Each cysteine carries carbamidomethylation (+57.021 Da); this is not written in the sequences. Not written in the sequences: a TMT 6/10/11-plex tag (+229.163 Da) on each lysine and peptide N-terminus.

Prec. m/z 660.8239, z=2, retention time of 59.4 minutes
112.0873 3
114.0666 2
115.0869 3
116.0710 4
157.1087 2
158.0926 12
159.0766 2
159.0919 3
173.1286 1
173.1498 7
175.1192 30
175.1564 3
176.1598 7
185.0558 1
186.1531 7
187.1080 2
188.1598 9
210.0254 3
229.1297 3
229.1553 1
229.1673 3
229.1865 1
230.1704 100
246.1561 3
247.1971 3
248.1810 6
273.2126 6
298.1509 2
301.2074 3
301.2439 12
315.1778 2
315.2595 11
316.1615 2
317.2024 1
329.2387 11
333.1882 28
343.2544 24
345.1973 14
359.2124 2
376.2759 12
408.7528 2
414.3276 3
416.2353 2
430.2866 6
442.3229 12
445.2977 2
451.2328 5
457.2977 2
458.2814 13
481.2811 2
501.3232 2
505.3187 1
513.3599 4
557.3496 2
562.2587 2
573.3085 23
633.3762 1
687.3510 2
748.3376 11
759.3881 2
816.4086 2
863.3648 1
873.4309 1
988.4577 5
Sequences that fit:
* VEDWGGDSAR (99%)
Modifications: only the fixed ones | Chemical formula: C53[13C]4H86N15[15N]O20 | Calculated mass: 1319.6309 Da | Share of listed intensity explained: 60% | Bond coverage: 9 of 9 | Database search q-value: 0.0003 | Protein's organism: Emiliania huxleyi | Precursor neutral mass: 1319.633 Da
Assignments: [(175.1192, "y1 +R"), (246.1561, "y2 +A"), (333.1882, "y3 +S"), (562.2587, "y6 +GGD"), (748.3376, "y7 +W"), (863.3648, "y8 +D"), (329.2387, "b1 +V"), (458.2814, "b2 +E"), (573.3085, "b3 +D"), (759.3881, "b4 +W"), (816.4086, "b5 +G"), (873.4309, "b6 +G"), (988.4577, "b7 +D"), (157.1087, "y1-H2O"), (158.0926, "y1-NH3"), (229.1297, "y2-NH3"), (315.1778, "y3-H2O"), (316.1615, "y3-NH3"), (301.2439, "a1"), (430.2866, "a2"), (112.0873, "Imm-R-NH3"), (159.0919, "Imm-W"), (230.1704, "tag ion")]

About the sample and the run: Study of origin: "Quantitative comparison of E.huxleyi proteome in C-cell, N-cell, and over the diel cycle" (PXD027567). Sample from Emiliania huxleyi. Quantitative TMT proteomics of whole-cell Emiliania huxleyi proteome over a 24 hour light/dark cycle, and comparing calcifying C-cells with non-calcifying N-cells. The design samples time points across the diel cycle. The digesting enzyme was trypsin. MS/MS on Q Exactive HF, fragmentation by HCD.